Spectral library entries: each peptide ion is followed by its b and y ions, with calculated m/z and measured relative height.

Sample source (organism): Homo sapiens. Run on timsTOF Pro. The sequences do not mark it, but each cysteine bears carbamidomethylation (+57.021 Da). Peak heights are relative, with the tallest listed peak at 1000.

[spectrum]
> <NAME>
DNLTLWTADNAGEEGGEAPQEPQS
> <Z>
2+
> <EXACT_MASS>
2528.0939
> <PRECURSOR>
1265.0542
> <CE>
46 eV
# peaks
460.204:1000 y4
685.315:626 y6
1272.585:439 b12
444.209:336 b4
331.161:318 y3
557.293:243 b5
1128.480:234 y11
743.372:215 b6
756.352:122 y7
999.438:103 y10
844.420:93 b7
1314.544:93 y13

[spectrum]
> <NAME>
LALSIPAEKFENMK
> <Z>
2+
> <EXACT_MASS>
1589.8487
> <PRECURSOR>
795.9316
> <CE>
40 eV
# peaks
1093.535:1000 y9
795.461:778 b8
668.307:733 y5
385.245:645 b4
1444.750:467 b13
392.196:244 y3
1293.651:222 y11

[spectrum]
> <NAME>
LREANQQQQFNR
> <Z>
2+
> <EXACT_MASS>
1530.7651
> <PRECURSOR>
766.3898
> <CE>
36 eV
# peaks
712.374:1000 b6
470.272:945 b4
564.289:794 y4
399.235:753 b3
1096.549:644 b9
289.162:603 y2
584.315:411 b5
692.347:370 y5
968.491:370 b8
436.230:288 y3
1243.618:274 b10
948.465:151 y7

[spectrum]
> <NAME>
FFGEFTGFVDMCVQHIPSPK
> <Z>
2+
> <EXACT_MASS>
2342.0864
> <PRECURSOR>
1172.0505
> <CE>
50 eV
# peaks
628.277:1000 b5
786.346:930 b7
1147.510:790 b10
933.414:772 b8
331.198:754 y3
428.250:754 y4
481.208:684 b4
352.166:614 b3
678.393:491 y6
541.334:404 y5
806.452:404 y7
1065.551:351 y9
1032.483:193 b9

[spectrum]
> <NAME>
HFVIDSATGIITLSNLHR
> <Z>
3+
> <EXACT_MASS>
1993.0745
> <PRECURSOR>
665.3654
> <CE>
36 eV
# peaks
840.469:1000 y7
626.337:899 y5
249.147:786 b4^2
953.553:673 y8
928.452:629 b9
612.314:623 b5
628.338:579 b12^2
770.383:541 b7
312.178:522 y2
285.135:503 b2
370.214:497 y6^2
739.421:484 y6
1041.536:396 b10
425.262:371 y3
477.280:327 y8^2
1123.658:321 y10
420.738:277 y7^2
384.203:258 b3
728.396:258 b14^2
497.287:239 b4
539.305:233 y4
1255.668:208 b12
699.346:151 b6
871.431:63 b8
1066.637:63 y9
1224.706:63 y11

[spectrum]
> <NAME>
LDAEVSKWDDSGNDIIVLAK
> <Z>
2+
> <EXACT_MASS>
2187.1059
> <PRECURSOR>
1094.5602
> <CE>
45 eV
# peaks
743.393:1000 b7
1029.594:591 y10
656.471:513 y6
429.198:478 b4
331.234:461 y3
430.302:417 y4
1144.621:400 y11
528.266:391 b5
1259.648:365 y12
1573.822:339 y14
929.473:287 b8
615.298:226 b6
1044.500:183 b9
1532.650:96 b14

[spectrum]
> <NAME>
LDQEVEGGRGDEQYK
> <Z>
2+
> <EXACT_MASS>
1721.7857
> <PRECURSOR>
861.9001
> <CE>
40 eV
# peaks
567.277:1000 y4
1138.512:979 y10
1009.470:918 y9
1156.523:592 b11
310.176:531 y2
585.288:204 b5

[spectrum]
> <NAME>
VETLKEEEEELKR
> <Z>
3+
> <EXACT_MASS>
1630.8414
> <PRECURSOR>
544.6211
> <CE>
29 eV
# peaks
595.307:1000 y9^2
651.849:992 y10^2
702.372:939 y11^2
416.298:667 y3
544.261:667 b9^2
674.383:629 y5
545.341:568 y4
303.214:553 y2
402.217:470 y6^2
466.738:417 y7^2
479.740:409 b8^2
273.174:356 y4^2
958.473:356 b8
330.166:341 b3
766.894:326 y12^2
932.468:265 y7
1189.606:197 y9
531.259:189 y8^2
1061.511:189 y8
829.430:174 b7
229.118:167 b2
803.426:151 y6
700.388:76 b6

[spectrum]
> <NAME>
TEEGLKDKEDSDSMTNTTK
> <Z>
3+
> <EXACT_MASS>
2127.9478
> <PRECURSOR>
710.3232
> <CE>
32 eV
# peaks
573.270:1000 b10^2
984.430:972 y9
890.881:817 b16^2
897.398:789 y8
736.315:690 y13^2
782.371:507 y7
885.415:479 y16^2
616.786:437 b11^2
1030.505:437 b9
564.299:338 y5
1014.457:338 y18^2
417.162:324 b4
674.299:211 b12^2
360.140:169 b3

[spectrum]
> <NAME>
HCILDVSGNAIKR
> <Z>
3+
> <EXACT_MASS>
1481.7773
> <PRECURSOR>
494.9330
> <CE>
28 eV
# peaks
639.292:1000 b5
658.399:659 y6
262.636:462 b4^2
487.335:434 y4
593.351:370 y11^2
480.267:358 y9^2
298.097:330 b2
411.181:330 b3
303.214:312 y2
738.360:301 b6
524.265:249 b4
959.527:249 y9
498.732:243 b9^2
413.200:237 b7^2
373.219:168 y7^2
601.378:145 y5
416.298:139 y3
996.457:139 b9
844.500:121 y8
745.432:58 y7

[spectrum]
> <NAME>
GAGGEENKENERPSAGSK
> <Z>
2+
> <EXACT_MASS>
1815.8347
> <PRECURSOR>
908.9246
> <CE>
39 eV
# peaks
1115.460:1000 b11
702.389:970 y7
546.288:909 y6
945.475:818 y9
831.432:758 y8
1316.655:758 y12
872.374:727 b9
743.332:303 b8

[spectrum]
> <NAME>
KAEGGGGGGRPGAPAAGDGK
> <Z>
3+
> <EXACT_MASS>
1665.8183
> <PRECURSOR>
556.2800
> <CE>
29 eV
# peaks
769.869:1000 y19^2
734.350:969 y18^2
669.829:883 y17^2
414.210:506 b10^2
732.353:478 b18^2
840.421:413 y10
612.808:410 y15^2
376.183:369 y4
760.864:361 b19^2
610.810:340 b15^2
615.310:304 y7
527.275:286 y12^2
584.297:236 y14^2
447.220:234 y5
319.161:231 y3
204.134:226 y2
420.714:187 y10^2
200.139:179 b2
646.329:179 b16^2
491.247:177 b12^2
500.246:177 b6
526.765:164 b13^2
641.318:161 y16^2
686.347:161 y8
518.257:153 y6
671.311:151 b9
555.786:140 y13^2
674.839:140 b17^2
1224.608:140 y15
498.765:138 y11^2
743.368:130 y9
329.182:125 b3
827.412:125 b10
443.225:117 b5
308.158:101 y7^2
1220.613:94 b15
1167.587:91 y14
386.203:81 b4
924.465:68 b11
575.292:65 b14^2
1338.651:65 y17
557.268:62 b7
614.289:57 b8
996.522:26 y11
1053.544:26 y12

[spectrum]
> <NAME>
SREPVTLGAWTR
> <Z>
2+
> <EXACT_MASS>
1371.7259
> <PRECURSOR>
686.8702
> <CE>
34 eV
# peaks
470.236:1000 b4
569.304:891 b5
590.305:875 y5
276.167:781 y2
533.283:734 y4
1097.574:672 b10
1198.621:641 b11
840.457:625 b8
1000.557:609 y9
373.183:594 b3
783.436:438 b7
1129.600:359 y10
903.505:203 y8
804.436:188 y7
911.495:172 b9
670.352:156 b6
703.389:156 y6

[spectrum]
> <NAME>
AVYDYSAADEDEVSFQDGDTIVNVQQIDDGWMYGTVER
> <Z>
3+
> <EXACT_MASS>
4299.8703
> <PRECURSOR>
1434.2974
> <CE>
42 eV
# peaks
561.299:1000 y5
403.230:663 y3
849.383:627 y14^2
955.939:527 y16^2
699.298:521 b6
770.336:473 b7
855.403:432 y7
304.162:402 y2
1005.473:373 y17^2
612.266:361 b5
334.176:355 b3
724.362:343 y6
1437.156:343 y25^2
1256.076:337 y22^2
1112.539:331 y19^2
785.354:325 y13^2
449.203:308 b4
1569.700:308 y13
841.373:296 b8
1441.642:284 y12
1320.106:278 y23^2
504.278:260 y4
1098.504:260 y9
1393.640:260 y24^2
1198.563:237 y21^2
1328.558:195 y11
1062.015:160 y18^2
1486.690:160 y26^2
1551.211:160 y27^2
1428.580:154 b13
1200.469:148 b11
1697.759:148 y14
898.917:136 y15^2
1213.531:136 y10
1673.246:118 y29^2
956.400:65 b9
1041.482:65 y8
1085.442:59 b10
1329.512:59 b12